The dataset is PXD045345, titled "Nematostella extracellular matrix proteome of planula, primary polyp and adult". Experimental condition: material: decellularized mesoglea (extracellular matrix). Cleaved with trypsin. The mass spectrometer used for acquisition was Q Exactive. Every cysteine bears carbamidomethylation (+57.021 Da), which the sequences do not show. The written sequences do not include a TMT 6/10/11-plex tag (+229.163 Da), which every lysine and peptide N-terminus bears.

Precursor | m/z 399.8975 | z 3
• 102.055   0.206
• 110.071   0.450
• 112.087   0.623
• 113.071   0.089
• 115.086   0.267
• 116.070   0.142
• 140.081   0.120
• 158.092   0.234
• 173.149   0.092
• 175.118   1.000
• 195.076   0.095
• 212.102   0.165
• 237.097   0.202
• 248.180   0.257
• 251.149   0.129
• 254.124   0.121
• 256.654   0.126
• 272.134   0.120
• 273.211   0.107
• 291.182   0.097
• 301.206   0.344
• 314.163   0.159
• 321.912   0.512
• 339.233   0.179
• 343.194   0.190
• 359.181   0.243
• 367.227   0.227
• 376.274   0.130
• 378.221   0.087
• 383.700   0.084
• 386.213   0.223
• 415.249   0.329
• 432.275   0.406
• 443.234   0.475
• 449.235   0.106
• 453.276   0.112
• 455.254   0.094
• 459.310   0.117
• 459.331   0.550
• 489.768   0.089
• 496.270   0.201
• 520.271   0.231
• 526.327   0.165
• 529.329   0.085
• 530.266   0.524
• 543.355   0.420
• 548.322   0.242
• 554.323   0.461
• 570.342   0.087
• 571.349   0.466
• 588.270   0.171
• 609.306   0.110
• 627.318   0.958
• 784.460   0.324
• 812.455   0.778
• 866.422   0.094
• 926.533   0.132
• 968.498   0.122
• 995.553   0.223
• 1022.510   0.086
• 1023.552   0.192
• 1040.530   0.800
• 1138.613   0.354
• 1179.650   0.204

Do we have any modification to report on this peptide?
No, nothing to report.

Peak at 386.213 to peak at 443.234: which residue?
The match is glycine (G): gap 57.021, residue mass 57.021.

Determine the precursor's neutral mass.
Mass (neutral) 1196.671 Da, computed as (m/z − 1.00728) × 3.

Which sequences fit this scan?
ANRPSGPNR - probable

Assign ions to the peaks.
y1	175.118
y3	386.213
y4	443.234
y5	530.266
y6	627.318
y6^2+	314.163
y8^2+	449.235
b1	301.206
b2	415.249
b3	571.349
b5^2+	378.221
b6	812.455
b7^2+	455.254
b8	1023.552
y1-NH3	158.092
y2-NH3	272.134
y6-H2O	609.306
y7-NH3^2+	383.700
b3-NH3	554.323
a1	273.211
a3	543.355
a6	784.460
a8	995.553
int PN	212.102
immonium R-NH3	112.087

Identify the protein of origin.
Uncharacterized protein (NEMVEDRAFT_v1g239942, A7RQC3), residues 142 to 150.

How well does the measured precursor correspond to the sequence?
The theoretical value, m/z 399.8932, yields a relative error of +10.8 ppm.

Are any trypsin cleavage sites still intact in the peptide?
Zero missed sites.